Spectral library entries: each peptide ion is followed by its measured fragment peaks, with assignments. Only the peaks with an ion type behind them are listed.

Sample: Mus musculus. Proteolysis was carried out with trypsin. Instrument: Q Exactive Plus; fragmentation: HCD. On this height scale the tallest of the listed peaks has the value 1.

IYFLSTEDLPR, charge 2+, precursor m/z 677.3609
120.081,0.35 immonium F
136.076,1.00 immonium Y
175.119,0.17 y(1)
249.160,0.92 a(2)
272.170,0.14 y(2)
277.155,0.77 b(2)
385.258,0.17 y(3)
424.223,0.09 b(3)
500.283,0.15 y(4)
730.371,0.13 y(6)
817.406,0.70 y(7)
930.482,0.51 y(8)
1077.553,0.78 y(9)
Match confidence: 90%

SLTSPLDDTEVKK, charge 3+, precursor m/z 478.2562
102.055,0.05 immonium E
129.102,0.27 y(1)-H2O
130.086,0.11 y(1)-NH3
147.113,0.16 y(1)
157.096,0.03 int. SP-CO
161.092,0.12 int. TS-CO
171.077,0.03 int. TS-H2O
173.128,1.00 a(2)
183.113,0.01 b(2)-H2O
183.149,0.16 int. PL-CO
185.092,0.03 int. SP
189.087,0.07 int. TS
201.123,0.20 b(2)
211.144,0.05 int. PL
217.081,0.01 int. DT
228.169,0.03 int. VK
275.208,0.07 y(2)
302.169,0.01 b(3)
326.171,0.09 int. PLD
371.191,0.02 b(4)-H2O
374.273,0.06 y(3)
441.197,0.05 int. PLDD
461.151,0.02 int. DDTE
503.318,0.03 y(4)
522.783,0.16 y(9)²⁺
566.297,0.04 y(10)²⁺
604.365,0.06 y(5)
671.286,0.03 int. PLDDTE
719.395,0.07 y(6)
816.409,0.03 y(7)-H2O
834.417,0.25 y(7)
947.501,0.13 y(8)
1044.555,0.11 y(9)
Match confidence: 99%